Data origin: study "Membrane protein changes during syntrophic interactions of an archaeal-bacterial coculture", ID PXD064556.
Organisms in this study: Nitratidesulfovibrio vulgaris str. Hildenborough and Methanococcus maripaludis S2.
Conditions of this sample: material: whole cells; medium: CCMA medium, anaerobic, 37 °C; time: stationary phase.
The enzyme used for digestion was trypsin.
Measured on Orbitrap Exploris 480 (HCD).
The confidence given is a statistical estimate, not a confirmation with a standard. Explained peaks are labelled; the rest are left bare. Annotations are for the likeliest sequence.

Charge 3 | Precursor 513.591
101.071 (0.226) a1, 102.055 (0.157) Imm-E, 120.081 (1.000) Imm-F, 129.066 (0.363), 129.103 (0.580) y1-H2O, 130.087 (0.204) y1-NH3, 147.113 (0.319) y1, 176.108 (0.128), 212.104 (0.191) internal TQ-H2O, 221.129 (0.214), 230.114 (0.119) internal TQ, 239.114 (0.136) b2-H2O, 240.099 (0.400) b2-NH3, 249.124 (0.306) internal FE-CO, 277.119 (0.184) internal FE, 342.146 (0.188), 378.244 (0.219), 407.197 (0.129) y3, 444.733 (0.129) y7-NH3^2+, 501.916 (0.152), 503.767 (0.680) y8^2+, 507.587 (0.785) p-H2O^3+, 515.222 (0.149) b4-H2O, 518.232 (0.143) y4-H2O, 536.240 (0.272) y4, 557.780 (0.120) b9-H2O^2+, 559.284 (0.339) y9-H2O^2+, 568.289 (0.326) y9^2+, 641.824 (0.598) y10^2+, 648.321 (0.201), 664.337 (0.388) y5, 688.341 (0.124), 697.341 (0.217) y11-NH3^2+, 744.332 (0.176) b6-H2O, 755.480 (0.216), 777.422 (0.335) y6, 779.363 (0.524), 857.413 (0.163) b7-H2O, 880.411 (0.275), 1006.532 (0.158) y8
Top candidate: QQFETQLKEMEK
Certainty: high, 99%
Bonds covered: 8 of 11 | Protein match: Prefoldin subunit beta (pfdB, Q6M0M5) | Residues: 29-40 | Taxon: Methanococcus maripaludis | Measured neutral mass: 1537.751 Da | Residues whose order the peaks leave open: T5-Q6, M10-E11